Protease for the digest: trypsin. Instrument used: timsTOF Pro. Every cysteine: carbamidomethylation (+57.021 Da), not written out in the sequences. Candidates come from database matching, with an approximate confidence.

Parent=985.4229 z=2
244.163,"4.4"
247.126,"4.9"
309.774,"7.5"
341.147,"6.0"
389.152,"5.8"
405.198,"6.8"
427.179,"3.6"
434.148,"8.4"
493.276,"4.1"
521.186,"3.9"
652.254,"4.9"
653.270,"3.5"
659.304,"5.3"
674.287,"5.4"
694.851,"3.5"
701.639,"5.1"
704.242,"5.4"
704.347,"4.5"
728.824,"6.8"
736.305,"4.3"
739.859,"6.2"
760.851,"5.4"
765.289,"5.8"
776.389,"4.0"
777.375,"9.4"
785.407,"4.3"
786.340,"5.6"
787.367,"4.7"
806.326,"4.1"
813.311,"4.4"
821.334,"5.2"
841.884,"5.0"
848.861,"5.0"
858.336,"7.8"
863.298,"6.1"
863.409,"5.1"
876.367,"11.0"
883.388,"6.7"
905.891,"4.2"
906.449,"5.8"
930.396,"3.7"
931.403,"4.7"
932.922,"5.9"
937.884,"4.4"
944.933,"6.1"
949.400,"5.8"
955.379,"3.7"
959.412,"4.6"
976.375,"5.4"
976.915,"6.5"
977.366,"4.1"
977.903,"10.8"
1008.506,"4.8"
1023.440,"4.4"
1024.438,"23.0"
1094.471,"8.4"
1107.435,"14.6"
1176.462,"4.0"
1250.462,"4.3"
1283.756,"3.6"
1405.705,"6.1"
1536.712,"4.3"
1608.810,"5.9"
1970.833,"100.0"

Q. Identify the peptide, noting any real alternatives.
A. CLCSGGQLACSPFQCPK
Conf.: almost certain, 99%

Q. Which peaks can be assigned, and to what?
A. b10 (1107.44), b8 (876.37), b3 (434.15), y9 (1094.47), parent-NH3 2+ (976.92), y11-H2O 2+ (659.30), y7 (863.41), y15 2+ (848.86), y2 (244.16), y8 (1023.44), y14 (1536.71), y6 (776.39), b11-H2O (1176.46), b4 (521.19), b9-NH3 (930.40)

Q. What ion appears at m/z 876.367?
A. You are looking at b8 at m/z 876.367, which corresponds to the first 8 residues (CLCSGGQL), charge 1+.